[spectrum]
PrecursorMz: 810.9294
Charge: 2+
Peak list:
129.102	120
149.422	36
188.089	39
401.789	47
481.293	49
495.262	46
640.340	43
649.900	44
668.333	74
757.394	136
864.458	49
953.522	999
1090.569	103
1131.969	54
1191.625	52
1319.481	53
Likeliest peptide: LASGTTHPVPWELGR (confidence 90%)
Modifications: none
Molecular formula: C73H113N21O21
Calculated mass: 1619.8420 Da
Intensity explained: 75%
Bonds covered: 4 of 14
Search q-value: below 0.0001
Source protein: Biotin-[acetyl-CoA-carboxylase] ligase (birA, A0A060HGX3)
Residues: 67-81
Organism: Nitrososphaera viennensis
Observed mass: 1619.844 Da
Order taken from the database: L1-T5, P8-V9, P10-R15
Peak assignments:
757.394: y6
953.522: y8 +PV
1090.569: y9 +H
1191.625: y10 +T
668.333: b7
864.458: b9 +PV
640.340: a7

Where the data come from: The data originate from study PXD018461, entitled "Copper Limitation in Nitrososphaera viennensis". The origin of the sample is Nitrososphaera viennensis EN76. Experimental condition: strain: EN76; material: cells; treatment: copper limitation (TETA chelator); time: 13 days; extract: TRIzol protein extract. Digestion protease: trypsin. The instrument was Q Exactive Plus. Peaks come from MaxQuant's processed lists, in which most multiply charged fragments are given as 1+.